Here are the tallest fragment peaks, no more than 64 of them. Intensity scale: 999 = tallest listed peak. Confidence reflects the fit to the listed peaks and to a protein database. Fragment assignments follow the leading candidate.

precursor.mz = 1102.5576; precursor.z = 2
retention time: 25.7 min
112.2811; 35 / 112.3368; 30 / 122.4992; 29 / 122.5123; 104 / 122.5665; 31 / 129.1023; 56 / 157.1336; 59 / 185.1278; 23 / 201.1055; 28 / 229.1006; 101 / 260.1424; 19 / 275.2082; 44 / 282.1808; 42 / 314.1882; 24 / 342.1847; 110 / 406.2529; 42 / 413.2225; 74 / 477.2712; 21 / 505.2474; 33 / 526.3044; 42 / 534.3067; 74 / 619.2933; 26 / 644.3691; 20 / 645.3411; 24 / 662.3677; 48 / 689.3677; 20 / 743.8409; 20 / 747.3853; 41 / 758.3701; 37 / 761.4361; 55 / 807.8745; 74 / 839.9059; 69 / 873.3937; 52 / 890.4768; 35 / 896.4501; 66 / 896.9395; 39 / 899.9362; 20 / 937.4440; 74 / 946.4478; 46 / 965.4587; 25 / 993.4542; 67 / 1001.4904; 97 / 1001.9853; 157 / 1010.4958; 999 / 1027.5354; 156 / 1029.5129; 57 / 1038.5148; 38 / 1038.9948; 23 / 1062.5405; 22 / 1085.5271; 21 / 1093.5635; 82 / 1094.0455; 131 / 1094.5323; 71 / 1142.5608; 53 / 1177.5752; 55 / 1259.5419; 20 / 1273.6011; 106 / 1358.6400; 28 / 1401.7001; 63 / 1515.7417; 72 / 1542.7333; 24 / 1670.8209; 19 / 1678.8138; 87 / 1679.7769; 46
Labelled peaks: 275.2082 -> y2 +KK, 406.2529 -> y3 +M, 534.3067 -> y5 +GA, 662.3677 -> y6 +Q, 761.4361 -> y7 +V, 890.4768 -> y8 +E, 1027.5354 -> y9 +H, 1142.5608 -> y10 +D, 1273.6011 -> y11 +M, 1401.7001 -> y12 +K, 1515.7417 -> y13 +N, 758.3701 -> y13^2+, 1678.8138 -> y14 +Y, 839.9059 -> y14^2+, 896.4501 -> y15^2+ +I, 1010.4958 -> y17^2+ +PM, 185.1278 -> b2 +AI, 282.1808 -> b3 +P, 413.2225 -> b4 +M, 526.3044 -> b5 +I, 689.3677 -> b6 +Y, 1062.5405 -> b9 +NKM, 1177.5752 -> b10 +D, 1542.7333 -> b13 +HEV, 1670.8209 -> b14 +Q, 899.9362 -> b16^2+ +GA, 965.4587 -> b17^2+ +M, 1029.5129 -> b18^2+ +K, 129.1023 -> y1-H2O, 645.3411 -> y6-NH3, 1001.4904 -> y17-H2O^2+, 1001.9853 -> y17-NH3^2+, 157.1336 -> a2, 1093.5635 -> precursor-H2O^2+, 1094.0455 -> precursor-NH3^2+, 201.1055 -> int. PM-CO, 229.1006 -> int. PM, 260.1424 -> int. KM, 342.1847 -> int. IPM, 505.2474 -> int. PMIY, 619.2933 -> int. PMIYN, 747.3853 -> int. PMIYNK
First choice: AIPMIYNKMDHEVQGAMKK, probability 99%
Modified residues: none | Formula: C96H158N26O27S3 | Mass error: +2.5 ppm | Matched intensity: 79% | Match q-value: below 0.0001 | Protein: Peptidase M16 domain protein (Amuc_0576, B2UPD6) | Protein positions: 619-637 | Observed mass: 2203.101 Da | Order taken from the database: A1-I2, G15-A16

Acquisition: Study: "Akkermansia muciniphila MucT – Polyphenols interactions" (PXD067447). Sample species: Akkermansia muciniphila ATCC BAA-835. Recorded for this sample: strain: MucT (ATCC BAA-835); material: cells; medium: basal medium; treatment: vehicle control; time: 12 h. The proteins had been digested by trypsin. The instrument was Orbitrap Exploris 480, and the fragmentation method was HCD.